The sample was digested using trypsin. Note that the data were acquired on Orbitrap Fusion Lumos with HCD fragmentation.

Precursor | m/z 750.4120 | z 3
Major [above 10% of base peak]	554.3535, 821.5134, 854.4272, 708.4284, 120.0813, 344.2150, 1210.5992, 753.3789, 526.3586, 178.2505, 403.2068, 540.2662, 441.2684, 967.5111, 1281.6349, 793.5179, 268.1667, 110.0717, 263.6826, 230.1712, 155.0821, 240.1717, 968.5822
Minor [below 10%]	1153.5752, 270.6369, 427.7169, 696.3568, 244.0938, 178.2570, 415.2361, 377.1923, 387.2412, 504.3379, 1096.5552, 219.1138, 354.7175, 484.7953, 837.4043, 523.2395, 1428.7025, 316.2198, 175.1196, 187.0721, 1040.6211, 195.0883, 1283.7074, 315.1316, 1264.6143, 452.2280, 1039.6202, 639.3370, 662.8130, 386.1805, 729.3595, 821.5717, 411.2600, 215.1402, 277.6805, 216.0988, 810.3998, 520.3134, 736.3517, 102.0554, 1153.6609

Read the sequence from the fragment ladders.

The precursor's neutral mass is 2248.214 Da, given m/z 750.4120 and charge 3+.

y ladder, read from the C-terminal end, beginning with water plus a proton (19.018):
y1 175.1196: +156.1018 = R
y 403.2068: +228.0872 = a gap that could be M + P, or N + N
y 540.2662: +137.0594 = H
y 639.3370: +99.0708 = V
y 696.3568: +57.0198 = G
y 753.3789: +57.0221 = G
y 854.4272: +101.0483 = T
y 967.5111: +113.0839 = L/I
y 1096.5552: +129.0441 = E
y 1153.5752: +57.0200 = G
y 1210.5992: +57.0240 = G
y 1281.6349: +71.0357 = A
y 1428.7025: +147.0676 = F
Subtracting the last y ion from MH+: 820.52 = an open gap

b ladder (N-terminus first), start = proton (1.007):
b1 344.2150: +343.2077 = N with the terminal +229.16
b2 441.2684: +97.0534 = P
b3 554.3535: +113.0851 = L/I
b5 708.4284: +154.0749 = a gap that could be G + P
b6 821.5134: +113.0850 = L/I
b7 968.5822: +147.0688 = F
b8 1039.6202: +71.0380 = A
b 1153.6609: +114.0407 = possibly N, or G + G

Sequence with mass gaps: [TMT6plex]-NPL<gap 154.0749>LFAGGELTGGVH<gap 228.0872>R. I and L are not distinguished.

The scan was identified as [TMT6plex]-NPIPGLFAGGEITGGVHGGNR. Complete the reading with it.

Gap 154.0749 -> PG (154.074)
Gap 228.0872 -> GGN (228.086)
Total: 2248.192 Da calculated, 2248.214 Da from the precursor.

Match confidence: 99%
Matched peaks: 554.3535: b3, 821.5134: b6, 854.4272: y9, 708.4284: b5, 120.0813: imm(F), 344.2150: b1, 1210.5992: y13, 753.3789: y8, 526.3586: a3, 403.2068: y4, 540.2662: y5, 441.2684: b2, 967.5111: y10, 1281.6349: y14, 793.5179: a6, 268.1667: IPG internal, 110.0717: imm(H), 230.1712: intact tag, 155.0821: PG internal, 968.5822: b7, 1153.5752: y12, 270.6369: y5²⁺, 427.7169: y9²⁺, 696.3568: y7, 244.0938: GGE internal, 415.2361: PGLF internal, 377.1923: y8²⁺, 1096.5552: y11, 219.1138: FA internal, 837.4043: y9-NH3, 523.2395: y5-NH3, 1428.7025: y15, 316.2198: a1, 175.1196: y1, 187.0721: GE internal, 1040.6211: b8 iso1, 195.0883: HG internal, 315.1316: AGGE internal, 1264.6143: y14-NH3, 1039.6202: b8, 639.3370: y6, 386.1805: y4-NH3, 215.1402: IT internal, 216.0988: TGG internal, 736.3517: y8-NH3, 102.0554: imm(E), 1153.6609: b10